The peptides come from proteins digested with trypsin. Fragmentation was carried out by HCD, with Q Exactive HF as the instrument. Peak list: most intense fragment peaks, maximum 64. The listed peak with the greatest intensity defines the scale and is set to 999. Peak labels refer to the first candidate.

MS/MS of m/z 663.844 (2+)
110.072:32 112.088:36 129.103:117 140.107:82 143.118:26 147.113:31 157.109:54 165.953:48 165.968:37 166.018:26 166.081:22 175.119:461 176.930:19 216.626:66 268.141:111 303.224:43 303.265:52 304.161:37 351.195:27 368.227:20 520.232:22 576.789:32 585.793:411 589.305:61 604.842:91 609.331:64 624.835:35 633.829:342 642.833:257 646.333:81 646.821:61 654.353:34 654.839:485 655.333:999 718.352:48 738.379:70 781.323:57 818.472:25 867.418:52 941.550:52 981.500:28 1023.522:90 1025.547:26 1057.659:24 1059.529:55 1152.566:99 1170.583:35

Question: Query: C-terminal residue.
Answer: Arginine (R).

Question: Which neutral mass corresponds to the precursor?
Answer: With 1.00728 as the proton mass, (m/z − 1.00728) × 2 = 1325.673 Da.

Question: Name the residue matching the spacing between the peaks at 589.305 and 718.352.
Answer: The difference is 129.047, which corresponds to glutamate (E), residue mass 129.043.

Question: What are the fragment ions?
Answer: 655.333 = prec-NH3++, 654.839 = prec-H2O++, 175.119 = y1+, 268.141 = b2+, 1152.566 = b9+, 1023.522 = b8+, 738.379 = b6+, 609.331 = b5+, 589.305 = y4+, 1059.529 = y8+, 157.109 = y1-H2O+, 867.418 = b7+, 718.352 = y5+, 304.161 = y2+, 112.088 = immonium R-NH3, 576.789 = b9++

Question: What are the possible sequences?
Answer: [-17.0265]-QRIVEEERER (almost certain, 99%)

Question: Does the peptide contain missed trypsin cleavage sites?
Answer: Yes, 2; the enzyme did not cut after R2 and R8.

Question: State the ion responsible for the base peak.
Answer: mz=655.333; ion=prec-NH3++; description=the whole peptide after loss of ammonia

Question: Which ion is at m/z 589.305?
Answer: The peak at m/z 589.305 belongs to y4+, i.e. the last 4 residues (ERER), charge 1+.